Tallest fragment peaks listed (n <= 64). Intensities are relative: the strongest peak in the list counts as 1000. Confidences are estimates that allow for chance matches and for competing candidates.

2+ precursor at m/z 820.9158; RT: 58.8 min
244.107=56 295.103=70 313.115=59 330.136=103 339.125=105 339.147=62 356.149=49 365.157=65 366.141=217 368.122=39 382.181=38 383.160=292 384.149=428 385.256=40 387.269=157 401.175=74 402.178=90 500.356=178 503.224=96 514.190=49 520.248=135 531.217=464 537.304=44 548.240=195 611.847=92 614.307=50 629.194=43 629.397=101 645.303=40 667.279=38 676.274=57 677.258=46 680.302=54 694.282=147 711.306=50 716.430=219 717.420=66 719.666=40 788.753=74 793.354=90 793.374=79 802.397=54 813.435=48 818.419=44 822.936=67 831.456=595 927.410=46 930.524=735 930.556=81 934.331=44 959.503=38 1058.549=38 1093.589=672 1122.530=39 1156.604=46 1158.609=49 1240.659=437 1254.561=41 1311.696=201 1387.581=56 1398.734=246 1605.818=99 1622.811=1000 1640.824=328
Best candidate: QNSAFYVDSELLVR, 99%
PTMs: none
Intensity explained: 64%
From protein: Cell death regulator Aven (AVEN, Q9NQS1)
Protein positions: 172-185
Peak annotations:
387.269  y3
500.356  y4
629.397  y5
716.430  y6
831.456  y7
930.524  y8
1093.589  y9
1240.659  y10
1311.696  y11
1398.734  y12
330.136  b3
401.175  b4
548.240  b5
711.306  b6
1254.561  b11
813.435  y7-H2O
313.115  b3-NH3
383.160  b4-H2O
384.149  b4-NH3
531.217  b5-NH3
694.282  b6-NH3
793.354  b7-NH3
520.248  a5
1640.824  precursor

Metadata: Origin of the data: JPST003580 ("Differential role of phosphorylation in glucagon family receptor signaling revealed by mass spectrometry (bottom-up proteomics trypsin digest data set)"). The biological source of the sample is Homo sapiens. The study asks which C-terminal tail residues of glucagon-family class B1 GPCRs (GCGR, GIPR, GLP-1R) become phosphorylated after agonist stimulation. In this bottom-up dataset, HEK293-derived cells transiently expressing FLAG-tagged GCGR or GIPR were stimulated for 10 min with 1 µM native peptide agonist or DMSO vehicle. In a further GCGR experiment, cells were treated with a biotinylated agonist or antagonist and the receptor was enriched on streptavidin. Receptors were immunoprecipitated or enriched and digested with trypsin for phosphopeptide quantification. The sample: strain: FreeStyle 293-F; material: cells; treatment: biotinylated GCGR agonist; dose: 1 µM; time: 10 min. For digestion, trypsin was used.